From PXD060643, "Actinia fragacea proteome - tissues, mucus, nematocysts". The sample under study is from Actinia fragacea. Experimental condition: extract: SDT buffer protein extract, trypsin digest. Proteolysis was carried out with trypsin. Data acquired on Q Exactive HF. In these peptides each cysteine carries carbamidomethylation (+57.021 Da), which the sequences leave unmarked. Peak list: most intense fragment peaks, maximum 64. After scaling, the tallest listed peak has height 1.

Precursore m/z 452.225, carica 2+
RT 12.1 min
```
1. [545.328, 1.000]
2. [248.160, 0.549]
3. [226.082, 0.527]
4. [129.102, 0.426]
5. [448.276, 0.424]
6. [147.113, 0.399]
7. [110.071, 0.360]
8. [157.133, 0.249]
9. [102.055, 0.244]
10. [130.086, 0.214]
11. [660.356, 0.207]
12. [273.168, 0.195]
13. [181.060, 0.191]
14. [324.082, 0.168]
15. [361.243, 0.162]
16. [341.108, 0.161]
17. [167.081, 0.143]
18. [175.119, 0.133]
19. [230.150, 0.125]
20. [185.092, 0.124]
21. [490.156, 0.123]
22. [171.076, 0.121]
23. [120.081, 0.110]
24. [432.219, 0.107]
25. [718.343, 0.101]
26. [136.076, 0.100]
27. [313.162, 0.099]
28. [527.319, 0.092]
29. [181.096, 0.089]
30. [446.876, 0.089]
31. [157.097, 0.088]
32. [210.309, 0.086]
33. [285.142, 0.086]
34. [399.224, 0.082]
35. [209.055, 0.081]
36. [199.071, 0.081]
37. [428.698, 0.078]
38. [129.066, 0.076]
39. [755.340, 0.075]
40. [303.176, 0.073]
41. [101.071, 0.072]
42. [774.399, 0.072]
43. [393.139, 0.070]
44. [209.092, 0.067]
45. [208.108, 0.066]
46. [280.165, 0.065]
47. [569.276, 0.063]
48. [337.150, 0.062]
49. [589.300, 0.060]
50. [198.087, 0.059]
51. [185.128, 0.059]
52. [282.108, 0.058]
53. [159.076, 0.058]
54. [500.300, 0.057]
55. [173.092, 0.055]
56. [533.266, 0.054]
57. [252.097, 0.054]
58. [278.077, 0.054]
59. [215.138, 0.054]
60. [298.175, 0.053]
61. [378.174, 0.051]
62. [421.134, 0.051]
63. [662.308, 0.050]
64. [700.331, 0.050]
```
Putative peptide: ENDPSLTK (confident)
Modified residues: none
Elemental formula: C37H62N10O16
Theoretical neutral mass: 902.4345 Da
Intensity explained: 58%
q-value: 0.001
Observed mass: 902.435 Da
Stretches of unproven order: none
Fragment assignments:
m/z 102.055: a1+
m/z 129.102: y1-H2O+
m/z 130.086: y1-NH3+
m/z 147.113: y1+
m/z 157.097: int(PS-CO)
m/z 167.081: int(PS-H2O)
m/z 185.092: int(PS)
m/z 215.138: int(LT)
m/z 226.082: b2-H2O+
m/z 230.150: y2-H2O+
m/z 248.160: y2+
m/z 273.168: y5++
m/z 280.165: int(PSL-H2O)
m/z 298.175: int(PSL)
m/z 341.108: b3-H2O+
m/z 361.243: y3+
m/z 399.224: int(PSLT)
m/z 448.276: y4+
m/z 527.319: y5-H2O+
m/z 545.328: y5+
m/z 660.356: y6+
m/z 774.399: y7+